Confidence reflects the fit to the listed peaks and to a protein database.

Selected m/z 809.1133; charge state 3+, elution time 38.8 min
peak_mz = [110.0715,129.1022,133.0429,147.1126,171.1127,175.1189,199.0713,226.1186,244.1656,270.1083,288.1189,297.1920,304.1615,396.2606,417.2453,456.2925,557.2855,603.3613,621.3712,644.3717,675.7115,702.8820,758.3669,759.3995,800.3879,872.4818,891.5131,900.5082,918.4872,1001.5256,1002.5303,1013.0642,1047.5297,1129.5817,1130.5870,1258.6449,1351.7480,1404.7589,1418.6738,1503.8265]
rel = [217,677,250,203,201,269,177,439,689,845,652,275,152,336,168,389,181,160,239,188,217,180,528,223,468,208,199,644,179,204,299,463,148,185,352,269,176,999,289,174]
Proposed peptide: DTAIPQPAKVPTTVDQGHIPLAR - 0.90
Elemental formula: C107H177N31O33
Precursor mass error: +2.3 ppm
Explained intensity: 51%
Backbone bonds with an ion: 8 of 22
Residues whose order the peaks leave open: D1-A3, P5-Q6, P7-K9, P11-D15, Q16-I19, P20-A22
Fragment annotation: 1404.7589 [y13] | 270.1083 [b3-H2O] | 288.1189 [b3] | 900.5082 [y17++] | 1013.0642 [y19++] | 226.1186 [internal PQ] | 456.2925 [y4] | 396.2606 [internal PAKV] | 297.1920 [internal PAK] | 175.1189 [y1] | 621.3712 [internal PQPAKV] | 759.3995 [b15-NH3++] | 110.0715 [imm. H] | 891.5131 [y8] | 702.8820 [y13++] | 199.0713 [b2-H2O] | 1503.8265 [y14]
Another precursor seems to contribute: TPC[+57.0215]QQELDQVLER [z=2] - 304.1615 [y2] | 417.2453 [y3] | 644.3717 [y5] | 872.4818 [y7] | 1001.5256 [y8] | 1129.5817 [y9]

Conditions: Sampled organism(s): Homo sapiens. The sample: material: right atrium biopsy; clinical group: mitral valve regurgitation; fraction: 6. Digestion protease: trypsin. Peptides were fragmented with HCD and the spectra were recorded on Q Exactive.